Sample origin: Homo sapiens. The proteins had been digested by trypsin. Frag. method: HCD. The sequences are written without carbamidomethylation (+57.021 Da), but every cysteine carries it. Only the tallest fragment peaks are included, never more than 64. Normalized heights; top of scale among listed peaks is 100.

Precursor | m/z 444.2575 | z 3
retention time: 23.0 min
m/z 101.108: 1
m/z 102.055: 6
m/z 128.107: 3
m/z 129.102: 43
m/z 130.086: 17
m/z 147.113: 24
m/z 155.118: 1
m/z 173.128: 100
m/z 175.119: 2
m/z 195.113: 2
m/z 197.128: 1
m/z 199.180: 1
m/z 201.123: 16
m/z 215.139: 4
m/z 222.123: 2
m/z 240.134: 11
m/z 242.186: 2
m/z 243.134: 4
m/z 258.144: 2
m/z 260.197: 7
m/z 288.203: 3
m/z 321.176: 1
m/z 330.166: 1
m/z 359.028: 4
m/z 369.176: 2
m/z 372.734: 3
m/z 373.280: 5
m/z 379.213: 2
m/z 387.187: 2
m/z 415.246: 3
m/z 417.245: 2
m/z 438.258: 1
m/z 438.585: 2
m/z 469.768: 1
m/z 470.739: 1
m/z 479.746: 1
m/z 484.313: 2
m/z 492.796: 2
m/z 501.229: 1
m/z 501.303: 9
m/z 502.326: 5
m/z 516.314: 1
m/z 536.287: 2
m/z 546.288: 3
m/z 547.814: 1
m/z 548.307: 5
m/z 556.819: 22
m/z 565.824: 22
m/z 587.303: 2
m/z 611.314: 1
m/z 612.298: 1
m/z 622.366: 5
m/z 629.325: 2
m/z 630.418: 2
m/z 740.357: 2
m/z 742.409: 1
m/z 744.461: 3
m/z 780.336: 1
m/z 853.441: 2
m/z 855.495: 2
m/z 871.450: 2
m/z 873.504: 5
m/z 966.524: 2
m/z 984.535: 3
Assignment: SLEKENKELLK
Match probability: 0.99
Calculated monoisotopic mass: 1329.7504 Da
Precursor error: +0.2 ppm
Matched intensity: 86%
Protein match: Nestin (NES, P48681)
Peak identities: 101.11 imm. K | 102.06 imm. E | 129.10 y1-H2O | 130.09 y1-NH3 | 147.11 y1 | 173.13 a2 | 201.12 b2 | 215.14 internal-LE-CO | 240.13 internal-EK-H2O | 242.19 y2-H2O | 243.13 internal-LE | 258.14 internal-EK | 260.20 y2 | 330.17 b3 | 369.18 internal-EKE-H2O | 372.73 y6(2+) | 373.28 y3 | 387.19 internal-EKE | 415.25 y10(3+) | 438.26 parent-H2O(3+) | 438.59 parent-NH3(3+) | 470.74 b8-H2O(2+) | 479.75 b8(2+) | 484.31 y4-H2O | 501.23 internal-EKEN | 501.30 y8(2+) | 502.33 y4 | 536.29 b9(2+) | 556.82 y9-H2O(2+) | 565.82 y9(2+) | 587.30 b5 | 622.37 y10(2+) | 630.42 y5 | 744.46 y6 | 855.50 y7-H2O | 873.50 y7